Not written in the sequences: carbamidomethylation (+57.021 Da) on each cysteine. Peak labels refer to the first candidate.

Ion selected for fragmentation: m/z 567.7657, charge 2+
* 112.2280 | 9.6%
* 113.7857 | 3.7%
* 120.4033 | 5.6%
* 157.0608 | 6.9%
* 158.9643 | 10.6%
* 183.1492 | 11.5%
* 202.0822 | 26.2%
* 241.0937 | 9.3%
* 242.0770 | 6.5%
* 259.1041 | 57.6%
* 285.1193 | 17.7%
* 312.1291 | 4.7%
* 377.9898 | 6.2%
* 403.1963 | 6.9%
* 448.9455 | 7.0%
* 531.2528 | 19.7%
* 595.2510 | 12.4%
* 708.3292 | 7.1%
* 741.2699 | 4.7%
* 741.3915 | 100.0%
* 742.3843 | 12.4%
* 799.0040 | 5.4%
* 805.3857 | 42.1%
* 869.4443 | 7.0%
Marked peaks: y5 595.2510, y6 708.3292, y7 805.3857, y7(2+) 403.1963, b2 202.0822, b3 259.1041, y5-64 531.2528, y7-64 741.3915, y9-64 869.4443, b3-18 241.0937, b3-17 242.0770, b4-18 312.1291
Match: SNGAPLSEGM(+15.99)R, 99%
Matched intensity: 75%
Bond coverage: 5 of 10
Observed mass: 1133.517 Da
Order not shown by the fragments: S1-N2, S7-R11

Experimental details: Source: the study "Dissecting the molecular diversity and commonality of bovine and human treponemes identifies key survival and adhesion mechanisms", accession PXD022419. Conditions of this sample: organism: Treponema pedis; material: cell pellet. enzyme=trypsin. Acquired on Q Exactive.